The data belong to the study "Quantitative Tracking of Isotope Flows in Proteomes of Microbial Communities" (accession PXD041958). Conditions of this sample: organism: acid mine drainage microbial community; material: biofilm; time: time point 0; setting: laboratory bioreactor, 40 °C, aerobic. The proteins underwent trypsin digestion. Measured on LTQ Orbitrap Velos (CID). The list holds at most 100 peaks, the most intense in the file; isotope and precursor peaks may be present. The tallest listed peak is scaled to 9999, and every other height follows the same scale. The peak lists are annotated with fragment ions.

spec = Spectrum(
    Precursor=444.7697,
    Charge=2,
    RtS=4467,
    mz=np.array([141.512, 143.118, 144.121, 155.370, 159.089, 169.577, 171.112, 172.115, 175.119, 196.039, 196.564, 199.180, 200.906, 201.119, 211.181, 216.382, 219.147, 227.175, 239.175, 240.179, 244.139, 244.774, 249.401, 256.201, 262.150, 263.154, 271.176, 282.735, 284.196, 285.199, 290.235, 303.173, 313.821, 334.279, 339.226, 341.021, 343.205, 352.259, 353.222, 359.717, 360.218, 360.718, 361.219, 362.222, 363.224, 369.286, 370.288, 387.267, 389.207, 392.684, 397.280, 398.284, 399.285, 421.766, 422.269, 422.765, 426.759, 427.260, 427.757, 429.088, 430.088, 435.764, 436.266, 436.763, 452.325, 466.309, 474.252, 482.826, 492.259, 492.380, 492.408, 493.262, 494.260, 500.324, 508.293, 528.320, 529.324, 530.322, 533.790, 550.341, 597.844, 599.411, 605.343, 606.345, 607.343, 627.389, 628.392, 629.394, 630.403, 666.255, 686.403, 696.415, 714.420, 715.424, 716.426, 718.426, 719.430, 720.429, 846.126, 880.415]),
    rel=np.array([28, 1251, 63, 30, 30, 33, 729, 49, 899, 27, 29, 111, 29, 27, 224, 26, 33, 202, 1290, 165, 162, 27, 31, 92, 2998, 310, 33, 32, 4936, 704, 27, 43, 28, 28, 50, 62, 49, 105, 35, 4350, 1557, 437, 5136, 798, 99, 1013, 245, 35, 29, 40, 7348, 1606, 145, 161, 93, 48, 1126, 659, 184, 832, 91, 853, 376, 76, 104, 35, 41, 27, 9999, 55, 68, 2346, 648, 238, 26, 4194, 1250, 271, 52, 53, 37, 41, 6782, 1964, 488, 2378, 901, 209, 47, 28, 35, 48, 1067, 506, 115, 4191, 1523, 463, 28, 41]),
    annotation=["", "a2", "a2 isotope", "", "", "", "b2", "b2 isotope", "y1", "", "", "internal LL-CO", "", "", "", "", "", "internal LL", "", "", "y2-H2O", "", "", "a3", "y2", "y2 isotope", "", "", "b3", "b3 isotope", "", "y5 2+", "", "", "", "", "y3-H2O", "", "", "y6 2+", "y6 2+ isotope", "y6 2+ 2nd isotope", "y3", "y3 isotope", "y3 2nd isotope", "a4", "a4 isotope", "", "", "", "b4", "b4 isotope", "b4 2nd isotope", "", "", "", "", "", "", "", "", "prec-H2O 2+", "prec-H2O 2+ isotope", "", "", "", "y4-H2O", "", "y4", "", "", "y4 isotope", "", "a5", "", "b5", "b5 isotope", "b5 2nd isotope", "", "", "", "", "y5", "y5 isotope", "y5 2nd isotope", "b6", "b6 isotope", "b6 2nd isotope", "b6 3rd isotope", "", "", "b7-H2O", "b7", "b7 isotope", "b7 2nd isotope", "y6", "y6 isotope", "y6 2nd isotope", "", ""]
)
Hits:
1. GLLLMVSR (confident)
Modifications: none
Elemental formula: C39H73N11O10S
Matched intensity: 91%
Backbone bonds with an ion: 6 of 7
Measured neutral mass: 887.525 Da